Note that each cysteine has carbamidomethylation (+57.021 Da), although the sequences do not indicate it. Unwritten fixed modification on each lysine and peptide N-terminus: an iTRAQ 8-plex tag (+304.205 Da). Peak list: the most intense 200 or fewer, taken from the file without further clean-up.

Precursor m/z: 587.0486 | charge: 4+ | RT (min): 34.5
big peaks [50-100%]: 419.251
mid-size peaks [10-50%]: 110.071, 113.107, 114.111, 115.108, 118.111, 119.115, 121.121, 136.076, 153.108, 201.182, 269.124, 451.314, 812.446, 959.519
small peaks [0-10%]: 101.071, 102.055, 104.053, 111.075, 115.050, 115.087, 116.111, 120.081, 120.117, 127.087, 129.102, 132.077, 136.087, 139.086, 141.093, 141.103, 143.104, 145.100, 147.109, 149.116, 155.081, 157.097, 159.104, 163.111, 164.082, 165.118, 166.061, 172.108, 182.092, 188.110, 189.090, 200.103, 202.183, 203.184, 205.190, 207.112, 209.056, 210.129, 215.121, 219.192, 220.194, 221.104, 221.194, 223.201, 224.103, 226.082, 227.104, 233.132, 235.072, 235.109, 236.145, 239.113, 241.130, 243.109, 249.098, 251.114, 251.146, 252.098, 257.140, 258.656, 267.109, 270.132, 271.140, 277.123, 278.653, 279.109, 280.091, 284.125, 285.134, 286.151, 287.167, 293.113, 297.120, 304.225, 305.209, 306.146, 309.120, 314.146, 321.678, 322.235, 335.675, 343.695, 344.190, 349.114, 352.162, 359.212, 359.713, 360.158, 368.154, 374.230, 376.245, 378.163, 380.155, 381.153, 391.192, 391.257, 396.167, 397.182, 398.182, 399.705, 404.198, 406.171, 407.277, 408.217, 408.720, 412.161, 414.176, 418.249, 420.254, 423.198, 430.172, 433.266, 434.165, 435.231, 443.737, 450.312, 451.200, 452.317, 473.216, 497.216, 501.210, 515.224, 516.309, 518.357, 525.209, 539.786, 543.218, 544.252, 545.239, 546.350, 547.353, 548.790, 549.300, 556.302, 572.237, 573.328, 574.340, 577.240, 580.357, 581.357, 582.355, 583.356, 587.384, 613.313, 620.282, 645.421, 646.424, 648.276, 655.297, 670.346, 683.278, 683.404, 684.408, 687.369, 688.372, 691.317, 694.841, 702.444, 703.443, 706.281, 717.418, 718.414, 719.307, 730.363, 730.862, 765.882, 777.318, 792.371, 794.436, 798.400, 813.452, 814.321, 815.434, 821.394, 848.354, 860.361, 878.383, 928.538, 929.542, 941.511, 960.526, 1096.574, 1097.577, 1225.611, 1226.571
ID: NPGNQAAYEHFETMK (confidence 99%)
PTMs: only the fixed ones
Chemical formula: C89[13C]14H157N27[15N]2O31S
Explained intensity: 67%
Cleavages seen: 14 of 14
Precursor neutral mass: 2344.165 Da
Order not shown by the fragments: none
Ions assigned: y1 +K 451.314; y2 +M 582.355; y3 +T 683.404; y4 +E 812.446; y5 +F 959.519; y6 +H 1096.574; y6^2 548.790; y7 +E 1225.611; y7^2 613.313; y8^2 +Y 694.841; y9^2 +A 730.363; y10^2 +A 765.882; b1 +N 419.251; b2 +P 516.309; b3 +G 573.328; b4 +N 687.369; b5 +Q 815.434; y4-H2O 794.436; y5-H2O 941.511; y6-H2O^2 539.786; y11-NH3^2 821.394; b3-NH3 556.302; b4-NH3 670.346; b5-NH3 798.400; a1 391.257; int PG-CO 127.087; int PG 155.081; int QA-CO 172.108; int QA 200.103; int AY-CO 207.112; int AY 235.109; int EH-CO 239.113; int NQ 243.109; int EH-H2O 249.098; int HF-CO 257.140; int EH 267.109; int PGN 269.124; int QAA 271.140; int HF 285.134; int YE 293.113; int AAY 306.146; int NQA 314.146; int FET 378.163; int EHF-H2O 396.167; int PGNQ 397.182; int YEH-H2O 412.161; int EHF 414.176; int YEH 430.172; int AYEH 501.210; int HFET 515.224; int EHFE 543.218; int YEHF 577.240; imm Q 101.071; imm E 102.055; imm M 104.053; imm H 110.071; imm Y 136.076; whole tag 305.209; tag reporter 113.107; tag reporter 114.111; tag reporter 115.108; tag reporter 116.111; tag reporter 118.111; tag reporter 119.115; tag reporter 120.117; tag reporter 121.121; imm H 13C 111.075; int PGNQ 13C 398.182; b1 13C 420.254; y1 13C 452.317; y2 13C 583.356; y3 13C 684.408; b4 13C 688.372; y9^2 13C 730.862; y4 13C 813.452; y5 13C 960.526; y6 13C 1097.577
Probably co-isolated: AGLVGPELHEK (3+), giving b2 433.266; b3 546.350; y2 580.357; b4 645.421; b5 702.444; y3 717.418; b7 928.538

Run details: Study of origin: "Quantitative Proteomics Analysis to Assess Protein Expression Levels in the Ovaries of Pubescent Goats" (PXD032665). The sample under study is from Capra hircus. Experimental condition: strain: Anhui white goat; material: ovary; itraq mix: prepubertal and pubertal ovaries. The peptides result from digestion with trypsin. Spectra from Q Exactive HF.